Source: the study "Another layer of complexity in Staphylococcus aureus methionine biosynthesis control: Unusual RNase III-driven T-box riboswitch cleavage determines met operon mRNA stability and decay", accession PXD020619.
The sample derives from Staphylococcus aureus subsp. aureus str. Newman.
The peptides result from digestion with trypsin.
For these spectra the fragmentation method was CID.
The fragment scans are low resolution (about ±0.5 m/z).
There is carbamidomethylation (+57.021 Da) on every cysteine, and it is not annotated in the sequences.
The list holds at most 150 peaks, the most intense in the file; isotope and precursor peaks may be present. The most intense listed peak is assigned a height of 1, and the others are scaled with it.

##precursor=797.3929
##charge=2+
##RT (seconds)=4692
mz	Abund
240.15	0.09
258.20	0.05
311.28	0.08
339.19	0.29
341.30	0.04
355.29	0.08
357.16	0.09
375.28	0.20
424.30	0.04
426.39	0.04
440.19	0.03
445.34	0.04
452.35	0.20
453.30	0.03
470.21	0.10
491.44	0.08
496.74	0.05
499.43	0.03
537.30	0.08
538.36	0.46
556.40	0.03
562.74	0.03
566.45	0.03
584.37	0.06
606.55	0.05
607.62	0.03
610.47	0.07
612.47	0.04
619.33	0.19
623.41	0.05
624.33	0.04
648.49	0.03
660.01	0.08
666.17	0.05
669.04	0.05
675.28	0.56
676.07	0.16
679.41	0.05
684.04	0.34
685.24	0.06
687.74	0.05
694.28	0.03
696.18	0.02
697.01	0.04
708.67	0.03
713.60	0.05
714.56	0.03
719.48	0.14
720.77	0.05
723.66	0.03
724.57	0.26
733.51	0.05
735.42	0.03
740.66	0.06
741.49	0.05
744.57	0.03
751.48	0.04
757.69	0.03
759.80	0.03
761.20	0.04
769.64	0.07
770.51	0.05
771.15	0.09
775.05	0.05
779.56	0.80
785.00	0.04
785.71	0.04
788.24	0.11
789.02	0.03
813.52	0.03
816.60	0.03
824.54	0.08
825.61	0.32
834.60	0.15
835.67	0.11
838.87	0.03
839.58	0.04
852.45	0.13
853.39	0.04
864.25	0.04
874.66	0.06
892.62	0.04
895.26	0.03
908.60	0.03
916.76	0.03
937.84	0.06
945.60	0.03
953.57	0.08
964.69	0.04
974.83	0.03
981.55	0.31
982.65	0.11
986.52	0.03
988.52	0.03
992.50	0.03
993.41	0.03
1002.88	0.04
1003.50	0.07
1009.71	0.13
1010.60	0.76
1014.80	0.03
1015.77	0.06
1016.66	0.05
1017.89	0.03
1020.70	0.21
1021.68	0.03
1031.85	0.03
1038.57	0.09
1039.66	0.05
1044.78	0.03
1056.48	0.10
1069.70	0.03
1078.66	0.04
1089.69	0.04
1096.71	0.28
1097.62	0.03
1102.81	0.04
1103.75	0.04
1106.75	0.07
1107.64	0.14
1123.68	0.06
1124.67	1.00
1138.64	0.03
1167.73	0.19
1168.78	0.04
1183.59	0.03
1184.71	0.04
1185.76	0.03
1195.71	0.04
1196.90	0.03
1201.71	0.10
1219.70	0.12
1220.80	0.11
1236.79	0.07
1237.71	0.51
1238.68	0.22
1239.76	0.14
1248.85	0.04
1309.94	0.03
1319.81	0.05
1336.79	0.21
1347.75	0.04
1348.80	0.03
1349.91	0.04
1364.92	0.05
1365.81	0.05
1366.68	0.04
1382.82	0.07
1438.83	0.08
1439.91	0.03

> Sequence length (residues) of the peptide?
The peptide is 13 residues long.

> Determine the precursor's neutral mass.
Mass (neutral) 1592.771 Da, computed as (m/z − 1.00728) × 2.

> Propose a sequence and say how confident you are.
EQVINGQTWYYGK[Label:13C(6)15N(2)] (0.99)

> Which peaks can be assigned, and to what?
375.28 (y3), 538.36 (y4), 724.57 (y5), 825.61 (y6), 953.57 (y7), 1010.60 (y8), 1124.67 (y9), 1237.71 (y10), 619.33 (y10++), 1336.79 (y11), 258.20 (b2), 357.16 (b3), 470.21 (b4), 584.37 (b5), 1056.48 (b9), 1219.70 (b10), 1382.82 (b11), 1107.64 (y9-NH3), 240.15 (b2-H2O), 339.19 (b3-H2O), 452.35 (b4-H2O), 566.45 (b5-H2O), 623.41 (b6-H2O), 751.48 (b7-H2O), 852.45 (b8-H2O), 1038.57 (b9-H2O), 1201.71 (b10-H2O), 556.40 (a5), 853.39 (b8-H2O isotope), 1220.80 (b10 isotope), 1238.68 (y10 isotope)

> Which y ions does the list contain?
y3, y4, y5, y6, y7, y8, y9, y10 and y11.

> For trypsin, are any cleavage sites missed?
No, none.